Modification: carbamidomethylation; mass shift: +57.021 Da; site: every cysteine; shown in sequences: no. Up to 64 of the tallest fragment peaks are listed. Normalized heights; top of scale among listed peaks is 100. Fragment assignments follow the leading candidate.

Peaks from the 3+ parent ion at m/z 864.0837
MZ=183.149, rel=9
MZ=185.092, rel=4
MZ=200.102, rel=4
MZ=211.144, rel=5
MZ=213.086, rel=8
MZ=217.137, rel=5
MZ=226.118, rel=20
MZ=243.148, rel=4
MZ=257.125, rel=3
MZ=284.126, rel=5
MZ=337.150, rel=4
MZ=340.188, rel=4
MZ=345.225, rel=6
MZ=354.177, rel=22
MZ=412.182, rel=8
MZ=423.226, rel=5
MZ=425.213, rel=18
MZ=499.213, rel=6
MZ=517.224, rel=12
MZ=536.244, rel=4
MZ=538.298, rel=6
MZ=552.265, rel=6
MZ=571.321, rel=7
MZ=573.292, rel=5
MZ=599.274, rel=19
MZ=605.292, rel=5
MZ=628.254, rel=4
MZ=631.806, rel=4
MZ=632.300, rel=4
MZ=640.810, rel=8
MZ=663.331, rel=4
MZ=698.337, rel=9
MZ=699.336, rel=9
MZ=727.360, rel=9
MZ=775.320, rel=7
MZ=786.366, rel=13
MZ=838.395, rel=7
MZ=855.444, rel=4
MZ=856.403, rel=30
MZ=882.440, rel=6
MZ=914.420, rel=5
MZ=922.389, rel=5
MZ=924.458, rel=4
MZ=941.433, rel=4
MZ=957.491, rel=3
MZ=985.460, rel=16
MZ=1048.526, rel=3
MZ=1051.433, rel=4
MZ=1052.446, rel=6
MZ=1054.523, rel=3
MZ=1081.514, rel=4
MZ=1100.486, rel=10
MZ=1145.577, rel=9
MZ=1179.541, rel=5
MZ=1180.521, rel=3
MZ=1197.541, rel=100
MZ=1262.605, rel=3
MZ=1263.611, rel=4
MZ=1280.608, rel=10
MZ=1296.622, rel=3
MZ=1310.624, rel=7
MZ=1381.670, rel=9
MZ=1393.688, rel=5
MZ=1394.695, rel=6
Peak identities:
- 423.226: y3 +FEK
- 552.265: y4 +E
- 699.336: y5 +F
- 786.366: y6 +S
- 914.420: y7 +Q
- 985.460: y8 +A
- 1100.486: y9 +D
- 1197.541: y10 +P
- 599.274: y10^2+
- 1310.624: y11 +I
- 1381.670: y12 +A
- 517.224: b5
- 727.360: b7 +PI
- 856.403: b8 +E
- 1081.514: b10 +PQ
- 605.292: b11^2+ +Q
- 1280.608: b12 +A
- 640.810: b12^2+
- 1393.688: b13 +I
- 1180.521: y10-17
- 499.213: b5-18
- 838.395: b8-18
- 1262.605: b12-18
- 631.806: b12-18^2+
- 632.300: b12-17^2+
- 183.149: internal PI-28
- 185.092: internal DP-28
- 200.102: internal QA
- 211.144: internal PI
- 213.086: internal DP
- 226.118: internal PQ
- 257.125: internal QQ
- 284.126: internal PDA
- 340.188: internal PIE
- 354.177: internal PQQ
- 412.182: internal PDAQ
- 425.213: internal PQQA
- 538.298: internal PQQAI
- 1263.611: b12-18 13C
- 1394.695: b13 13C
Potential peptides: {"GTKDDPIEPQQAIPDAQSFEFEK": 0.99}
Modifications: none; Elemental formula: C114H172N28O41; Theoretical neutral mass: 2589.2235 Da; Error: +2.2 ppm; Matched intensity: 79%; Bonds covered: 14 of 22; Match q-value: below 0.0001

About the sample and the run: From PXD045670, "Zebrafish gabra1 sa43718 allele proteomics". Source organism: Danio rerio. Proteomics of whole brain homogenates from zebrafish larvae carrying the gabra1 sa43718 nonsense allele compared with wildtype siblings. Pools of nine brains per genotype with two biological replicates were analysed to find proteins with abnormal expression after loss of gabra1 function. Experimental condition: material: whole brain homogenate. Cleavage enzyme: trypsin. Spectrometer: Q Exactive.